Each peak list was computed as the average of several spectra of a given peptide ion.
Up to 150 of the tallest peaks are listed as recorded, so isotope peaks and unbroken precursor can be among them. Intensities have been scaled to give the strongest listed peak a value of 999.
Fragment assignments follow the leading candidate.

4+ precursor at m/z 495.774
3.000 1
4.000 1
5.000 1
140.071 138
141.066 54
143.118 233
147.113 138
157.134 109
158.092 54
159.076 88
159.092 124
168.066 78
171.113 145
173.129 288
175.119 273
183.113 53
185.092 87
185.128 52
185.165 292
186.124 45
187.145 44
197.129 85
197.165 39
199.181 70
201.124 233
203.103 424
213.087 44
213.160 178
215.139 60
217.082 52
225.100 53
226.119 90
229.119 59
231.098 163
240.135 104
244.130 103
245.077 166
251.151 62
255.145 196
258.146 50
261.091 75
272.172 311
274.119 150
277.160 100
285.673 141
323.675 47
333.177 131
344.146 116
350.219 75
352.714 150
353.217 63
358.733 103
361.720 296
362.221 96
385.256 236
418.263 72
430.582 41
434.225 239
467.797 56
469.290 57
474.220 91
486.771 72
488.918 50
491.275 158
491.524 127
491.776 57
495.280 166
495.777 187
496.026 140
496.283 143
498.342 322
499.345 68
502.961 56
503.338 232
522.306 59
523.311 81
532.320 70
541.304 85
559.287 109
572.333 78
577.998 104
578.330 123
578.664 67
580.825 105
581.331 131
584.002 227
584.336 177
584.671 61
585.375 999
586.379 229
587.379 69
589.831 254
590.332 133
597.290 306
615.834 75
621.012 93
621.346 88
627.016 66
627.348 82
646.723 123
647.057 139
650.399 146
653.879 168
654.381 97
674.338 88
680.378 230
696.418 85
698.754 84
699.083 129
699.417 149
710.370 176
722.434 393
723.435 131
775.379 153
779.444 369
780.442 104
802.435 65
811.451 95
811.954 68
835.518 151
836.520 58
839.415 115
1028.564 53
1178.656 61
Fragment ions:
y1-NH3: 158.092
internal SL-CO: 173.129
y1: 175.119
internal SL-H2O: 183.113
internal VL-CO: 185.165
internal SL: 201.124
a2: 203.103
b2-H2O: 213.087
internal VL: 213.160
internal DE-CO: 217.082
internal HS: 225.100
internal EV: 229.119
b2: 231.098
internal EK-H2O: 240.135
internal KD: 244.130
internal DE: 245.077
internal LH: 251.151
y2-NH3: 255.145
internal EK: 258.146
y2: 272.172
internal DEV: 344.146
internal VLH: 350.219
y6-H2O^2: 352.714
y6-H2O^2 iso1: 353.217
y6^2: 361.720
y6^2 iso1: 362.221
y3: 385.256
y7^2: 418.263
y8^2: 467.797
b4: 474.220
parent-H2O^4: 491.275
parent-NH3^4: 491.524
parent-NH3^4 iso1: 491.776
parent^4: 495.777
parent^4 iso1: 496.026
parent^4 iso2: 496.283
y4: 498.342
y4 iso1: 499.345
y13^3: 502.961
y9-H2O^2: 523.311
y9^2: 532.320
y14^3: 541.304
y10-H2O^2: 580.825
y10-H2O^2 iso1: 581.331
y15^3: 584.002
y15^3 iso1: 584.336
y15^3 iso2: 584.671
y5: 585.375
y5 iso1: 586.379
y5 iso2: 587.379
y10^2: 589.831
y10^2 iso1: 590.332
y16^3: 627.016
y16^3 iso1: 627.348
y11^2: 653.879
y11^2 iso1: 654.381
b6: 674.338
y6: 722.434
y6 iso1: 723.435
b7: 802.435
y14^2: 811.451
y14^2 iso1: 811.954
y7: 835.518
y7 iso1: 836.520
y10: 1178.656
Sequences that fit:
  TEKDSLKDEVLHSLLPR (99%)
Backbone bonds with an ion: 15 of 16; Taxon: Escherichia coli

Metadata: The origin of the sample is Escherichia coli. Precursors were fragmented using HCD.